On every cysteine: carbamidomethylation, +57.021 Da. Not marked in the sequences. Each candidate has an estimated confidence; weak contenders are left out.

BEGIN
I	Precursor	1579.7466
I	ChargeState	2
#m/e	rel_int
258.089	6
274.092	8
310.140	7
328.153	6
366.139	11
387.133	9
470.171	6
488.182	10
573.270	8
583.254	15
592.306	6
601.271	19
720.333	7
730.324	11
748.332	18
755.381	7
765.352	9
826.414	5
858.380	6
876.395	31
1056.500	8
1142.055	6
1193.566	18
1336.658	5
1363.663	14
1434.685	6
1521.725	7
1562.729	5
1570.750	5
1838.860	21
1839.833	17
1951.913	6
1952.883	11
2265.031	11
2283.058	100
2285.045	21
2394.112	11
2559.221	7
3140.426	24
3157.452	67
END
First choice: CPETLFQPSFIGMESAGIHETAYNSIMK
ID confidence: 70%
Alternative assignments: CPETLFQPSFIGMESAGIHETTYNGIMK - 20%
The fragments do not clearly separate these candidates.
Identified fragments, assuming the first:
m/z 592.306: y5
m/z 755.381: y6
m/z 826.414: y7
m/z 1056.500: y9
m/z 1193.566: y10
m/z 1363.663: y12
m/z 1434.685: y13
m/z 1521.725: y14
m/z 1838.860: y17
m/z 1951.913: y18
m/z 2283.058: y21
m/z 1142.055: y21++
m/z 258.089: b2
m/z 387.133: b3
m/z 488.182: b4
m/z 601.271: b5
m/z 748.332: b6
m/z 876.395: b7
m/z 2265.031: y21-H2O
m/z 2394.112: y22-NH3
m/z 470.171: b4-H2O
m/z 583.254: b5-H2O
m/z 730.324: b6-H2O
m/z 858.380: b7-H2O
m/z 573.270: a5
m/z 720.333: a6
m/z 1570.750: precursor-H2O++
m/z 310.140: int. PET-H2O
m/z 328.153: int. PET

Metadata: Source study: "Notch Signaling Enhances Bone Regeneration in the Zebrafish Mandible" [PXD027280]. The biological material was derived from Danio rerio. Conditions of this sample: material: regenerating mandible tissue. The protein sample was treated with trypsin for digestion. Instrument: Q Exactive HF. The peak lists were processed by MaxQuant, which moves fragments of known charge to their 1+ m/z.